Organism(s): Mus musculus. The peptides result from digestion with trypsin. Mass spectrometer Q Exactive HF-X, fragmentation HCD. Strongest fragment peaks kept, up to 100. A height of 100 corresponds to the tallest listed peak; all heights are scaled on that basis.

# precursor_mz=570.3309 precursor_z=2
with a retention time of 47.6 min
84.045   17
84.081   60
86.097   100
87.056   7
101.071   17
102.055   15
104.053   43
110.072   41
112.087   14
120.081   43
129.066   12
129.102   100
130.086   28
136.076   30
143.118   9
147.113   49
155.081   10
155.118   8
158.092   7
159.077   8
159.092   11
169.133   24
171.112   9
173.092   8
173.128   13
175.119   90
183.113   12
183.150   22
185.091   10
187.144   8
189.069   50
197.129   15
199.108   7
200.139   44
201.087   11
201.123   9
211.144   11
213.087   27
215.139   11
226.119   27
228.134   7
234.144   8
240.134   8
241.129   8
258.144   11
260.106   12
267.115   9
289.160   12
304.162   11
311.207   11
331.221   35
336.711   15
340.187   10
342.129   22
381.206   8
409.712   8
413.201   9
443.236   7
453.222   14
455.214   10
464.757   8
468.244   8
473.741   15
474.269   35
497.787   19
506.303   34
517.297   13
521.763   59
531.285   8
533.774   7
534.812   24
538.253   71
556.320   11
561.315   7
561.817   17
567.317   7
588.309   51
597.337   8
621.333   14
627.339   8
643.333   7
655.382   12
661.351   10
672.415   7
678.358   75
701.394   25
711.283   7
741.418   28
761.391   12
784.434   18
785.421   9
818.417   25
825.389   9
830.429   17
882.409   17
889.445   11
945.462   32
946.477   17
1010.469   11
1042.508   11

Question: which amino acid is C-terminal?
It is arginine (R).

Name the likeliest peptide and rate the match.
1) AGPLEVLERR, probability 99%

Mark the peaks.
mz,ion
175.119,y1
331.221,y2
672.415,y5
336.711,y5²⁺
506.303,y8²⁺
534.812,y9²⁺
129.066,b2
226.119,b3
468.244,b5
567.317,b6
158.092,y1-NH3
443.236,y3-NH3
556.320,y4-NH3
655.382,y5-NH3
784.434,y6-NH3
497.787,y8-NH3²⁺
474.269,b9-H2O²⁺
101.071,a2
561.817,prec-NH3²⁺
340.187,internal-PLE
84.045,immonium E-H2O
86.097,immonium L/I
102.055,immonium E
112.087,immonium R-NH3
Probably co-isolated: MGAGM(+15.99)GFGLER (2+), giving b2 189.069, b3 260.106, y2 304.162, y5 621.333, y6 678.358, y7 825.389, y8 882.409, y10 1010.469